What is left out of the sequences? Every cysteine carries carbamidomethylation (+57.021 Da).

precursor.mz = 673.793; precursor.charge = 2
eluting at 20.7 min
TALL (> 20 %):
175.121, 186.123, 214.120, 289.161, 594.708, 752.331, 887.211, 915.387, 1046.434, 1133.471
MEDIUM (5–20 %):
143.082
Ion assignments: 175.121 y1 +R, 289.161 y3 +GG, 752.331 y7, 915.387 y8 +Y, 1046.434 y9 +M, 1133.471 y10 +S, 214.120 b2 +NV, 186.123 a2
Proposed peptide: NVSMYYANDGGR
Conf.: 0.99
Close rivals: none
Elemental formula: C56H83N17O20S
Calculated mass: 1345.5721 Da
Explained intensity: 86%
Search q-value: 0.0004
Neutral mass: 1345.571 Da
Order not shown by the fragments: N1-V2, Y6-D9

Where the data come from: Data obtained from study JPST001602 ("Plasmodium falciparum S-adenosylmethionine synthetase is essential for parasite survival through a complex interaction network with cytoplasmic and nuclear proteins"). Experimental condition: organism: Plasmodium falciparum; strain: NF54; extract: streptavidin pull-down of biotinylated proteins; method: nanoLC-MS/MS Orbitrap Exploris 480 DDA positive mode. The peptides result from digestion with trypsin. Peptides were fragmented with HCD.